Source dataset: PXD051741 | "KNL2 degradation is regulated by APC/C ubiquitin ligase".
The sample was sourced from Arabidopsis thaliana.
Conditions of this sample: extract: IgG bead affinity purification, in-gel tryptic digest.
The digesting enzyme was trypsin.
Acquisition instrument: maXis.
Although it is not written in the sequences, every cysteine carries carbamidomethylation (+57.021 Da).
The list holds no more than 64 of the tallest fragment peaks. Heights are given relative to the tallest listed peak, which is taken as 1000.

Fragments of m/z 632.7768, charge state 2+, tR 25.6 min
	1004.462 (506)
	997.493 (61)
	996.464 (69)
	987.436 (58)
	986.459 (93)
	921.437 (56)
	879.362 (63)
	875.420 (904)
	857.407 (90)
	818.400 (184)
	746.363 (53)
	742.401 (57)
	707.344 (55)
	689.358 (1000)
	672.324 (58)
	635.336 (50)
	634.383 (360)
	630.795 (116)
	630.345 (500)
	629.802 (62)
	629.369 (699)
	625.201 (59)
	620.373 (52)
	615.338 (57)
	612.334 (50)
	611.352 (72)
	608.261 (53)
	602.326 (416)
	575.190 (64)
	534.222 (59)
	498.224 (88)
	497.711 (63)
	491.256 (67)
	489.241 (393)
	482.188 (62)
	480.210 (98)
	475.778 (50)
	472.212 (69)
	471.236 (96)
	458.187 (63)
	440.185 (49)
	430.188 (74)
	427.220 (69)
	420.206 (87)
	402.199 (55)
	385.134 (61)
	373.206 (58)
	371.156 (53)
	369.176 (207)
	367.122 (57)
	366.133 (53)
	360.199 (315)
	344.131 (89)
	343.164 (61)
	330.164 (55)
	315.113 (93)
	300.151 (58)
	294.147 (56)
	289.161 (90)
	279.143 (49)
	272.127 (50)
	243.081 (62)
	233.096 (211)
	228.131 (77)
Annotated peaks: 289.161: y2, 360.199: y3, 489.241: y4, 602.326: y5, 689.358: y6, 818.400: y7, 875.420: y8, 1004.462: y9, 472.212: y4-17, 672.324: y6-17, 857.407: y8-18, 986.459: y9-18, 987.436: y9-17, 243.081: b2-18, 233.096: a2, 330.164: int. ESL
Possible sequences:
1) EMEGESLEANR: very strong, 99%
Monoisotopic mass: 1263.5401 Da
Explained intensity: 49%
Cleavages seen: 8 of 10
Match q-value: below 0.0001
Observed mass: 1263.539 Da